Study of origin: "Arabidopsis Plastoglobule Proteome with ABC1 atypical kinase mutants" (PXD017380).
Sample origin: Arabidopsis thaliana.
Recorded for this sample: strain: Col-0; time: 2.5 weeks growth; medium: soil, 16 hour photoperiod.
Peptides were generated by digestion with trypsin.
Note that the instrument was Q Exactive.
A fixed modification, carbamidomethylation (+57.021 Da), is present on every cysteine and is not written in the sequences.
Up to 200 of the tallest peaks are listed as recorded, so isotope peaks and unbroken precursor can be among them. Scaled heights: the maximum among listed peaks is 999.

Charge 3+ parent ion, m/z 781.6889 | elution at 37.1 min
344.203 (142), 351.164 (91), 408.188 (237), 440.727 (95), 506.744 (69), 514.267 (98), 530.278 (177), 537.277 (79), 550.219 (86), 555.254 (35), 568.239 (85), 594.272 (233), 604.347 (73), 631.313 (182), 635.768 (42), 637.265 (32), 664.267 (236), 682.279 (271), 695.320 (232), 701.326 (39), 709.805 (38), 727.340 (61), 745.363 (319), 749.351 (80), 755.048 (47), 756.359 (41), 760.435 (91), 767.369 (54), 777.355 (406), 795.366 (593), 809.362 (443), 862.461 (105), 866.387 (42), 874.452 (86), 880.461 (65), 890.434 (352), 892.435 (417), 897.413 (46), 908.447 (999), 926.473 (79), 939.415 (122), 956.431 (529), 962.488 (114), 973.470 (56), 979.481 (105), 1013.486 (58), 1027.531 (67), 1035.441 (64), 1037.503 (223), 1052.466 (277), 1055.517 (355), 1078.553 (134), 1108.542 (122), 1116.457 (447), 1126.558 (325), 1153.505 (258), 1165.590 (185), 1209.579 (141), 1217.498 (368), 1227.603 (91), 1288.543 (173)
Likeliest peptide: EEATHNLLFATCFNTWGGM(ox)K, probability 99%
PTMs: oxidation on M19 | Chemical formula: C103H151N27O32S2 | Intensity explained: 77% | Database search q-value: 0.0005
Peaks accounted for: 408.19 -> y4, 550.22 -> b5-H2O, 568.24 -> b5, 594.27 -> y5, 635.77 -> y11-H2O^2+, 664.27 -> b6-H2O, 682.28 -> b6, 695.32 -> y6, 709.81 -> y12-NH3^2+, 745.36 -> y7-CH4SO, 767.37 -> a7, 777.36 -> b7-H2O, 795.37 -> b7, 809.36 -> y7, 866.39 -> b15-H2O^2+, 890.43 -> b8-H2O, 892.44 -> y8-CH4SO, 908.45 -> b8, 939.42 -> y8-NH3, 956.43 -> y8, 1037.50 -> b9-H2O, 1052.47 -> y9-CH4SO, 1055.52 -> b9, 1108.54 -> b10-H2O, 1116.46 -> y9, 1126.56 -> b10, 1153.51 -> y10-CH4SO, 1209.58 -> b11-H2O, 1217.50 -> y10, 1227.60 -> b11, 1288.54 -> y11